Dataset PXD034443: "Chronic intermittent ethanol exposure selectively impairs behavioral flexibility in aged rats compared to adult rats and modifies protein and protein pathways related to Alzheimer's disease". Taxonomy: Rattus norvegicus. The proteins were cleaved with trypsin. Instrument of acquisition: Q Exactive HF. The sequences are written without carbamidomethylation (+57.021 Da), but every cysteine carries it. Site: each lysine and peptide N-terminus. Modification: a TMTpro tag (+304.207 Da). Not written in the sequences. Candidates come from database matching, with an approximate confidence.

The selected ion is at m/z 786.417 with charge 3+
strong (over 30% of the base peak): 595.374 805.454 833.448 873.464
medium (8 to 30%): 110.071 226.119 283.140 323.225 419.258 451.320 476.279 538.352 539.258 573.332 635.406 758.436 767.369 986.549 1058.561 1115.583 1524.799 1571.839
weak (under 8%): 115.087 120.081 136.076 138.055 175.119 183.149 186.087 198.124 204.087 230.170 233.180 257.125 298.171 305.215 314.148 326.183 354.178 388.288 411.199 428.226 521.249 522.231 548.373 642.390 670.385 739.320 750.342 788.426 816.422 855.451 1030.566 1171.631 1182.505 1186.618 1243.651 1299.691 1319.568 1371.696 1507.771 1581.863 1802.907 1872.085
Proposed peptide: NGPPYPQGAGQLDYGSK (very strong, 99%)
Calculated monoisotopic mass: 2356.2309 Da | Cleavages seen: 15 of 16 | Observed mass: 2356.229 Da
What each peak is: immonium Y (136.076) | internal-QG (186.087) | internal-PQ-CO (198.124) | internal-PQ (226.119) | internal-QGA (257.125) | internal-PQG (283.140) | whole tag (305.215) | internal-QGAG (314.148) | internal-PQGA (354.178) | internal-PQGAG (411.199) | b1 (419.258) | y5-H2O++ (428.226) | y1 (451.320) | b2 (476.279) | y2 (538.352) | internal-PQGAGQ (539.258) | b3 (573.332) | y3 (595.374) | a4 (642.390) | b4 (670.385) | y4 (758.436) | a5 (805.454) | b5-NH3 (816.422) | b5 (833.448) | y5-H2O (855.451) | y5 (873.464) | y6 (986.549) | a7 (1030.566) | b7 (1058.561) | b8 (1115.583) | y8 (1171.631) | b9 (1186.618) | b10 (1243.651) | y10 (1299.691) | b11 (1371.696) | y12-NH3 (1507.771) | y12 (1524.799)